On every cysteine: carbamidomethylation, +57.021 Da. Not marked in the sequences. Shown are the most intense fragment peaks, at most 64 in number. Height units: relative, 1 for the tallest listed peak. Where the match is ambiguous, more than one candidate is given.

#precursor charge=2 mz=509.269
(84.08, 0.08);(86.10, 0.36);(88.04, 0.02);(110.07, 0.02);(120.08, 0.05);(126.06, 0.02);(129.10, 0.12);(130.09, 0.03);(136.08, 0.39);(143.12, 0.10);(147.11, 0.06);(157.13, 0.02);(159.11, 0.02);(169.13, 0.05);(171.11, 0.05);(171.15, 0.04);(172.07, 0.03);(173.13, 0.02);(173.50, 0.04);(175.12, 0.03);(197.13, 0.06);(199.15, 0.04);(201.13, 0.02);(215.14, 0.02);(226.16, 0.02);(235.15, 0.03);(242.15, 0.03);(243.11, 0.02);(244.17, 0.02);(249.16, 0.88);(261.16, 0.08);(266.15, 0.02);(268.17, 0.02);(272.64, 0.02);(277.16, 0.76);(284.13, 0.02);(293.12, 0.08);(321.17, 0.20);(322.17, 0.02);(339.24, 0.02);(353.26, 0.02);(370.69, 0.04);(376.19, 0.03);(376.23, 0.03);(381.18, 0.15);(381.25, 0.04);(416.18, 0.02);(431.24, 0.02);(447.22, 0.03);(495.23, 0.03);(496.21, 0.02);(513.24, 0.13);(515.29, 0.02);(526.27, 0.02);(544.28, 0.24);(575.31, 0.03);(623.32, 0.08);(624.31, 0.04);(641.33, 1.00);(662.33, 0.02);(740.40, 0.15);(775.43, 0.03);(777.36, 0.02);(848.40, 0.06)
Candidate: NGASIEEVAK
Probability correct: 90%
Molecular formula: C42H72N12O17
Theoretical neutral mass: 1016.5138 Da
Share of listed intensity explained: 13%
Bonds covered: 4 of 9
Observed mass: 1016.523 Da
Explained peaks: immonium L/I 86.10, y1-H2O 129.10, immonium K-NH3 84.08, y1 147.11, y7 775.43, y1-NH3 130.09, y5 575.31, b2 172.07, y2-NH3 201.13, b3 243.11
Looks chimeric with: LYVPPADNK/2 at m/z 508.78, with y2 261.16, b2 277.16, y3 376.19, b3 376.23, y4 447.22, y5 544.28, y6 641.33, y7 740.40

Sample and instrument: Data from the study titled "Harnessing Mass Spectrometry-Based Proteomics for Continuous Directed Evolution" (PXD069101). Organism(s): Saccharomyces cerevisiae. The sample: method: nano C18 LC, Orbitrap Fusion DDA, label-free. The protease used was trypsin. Fragmentation was carried out by HCD.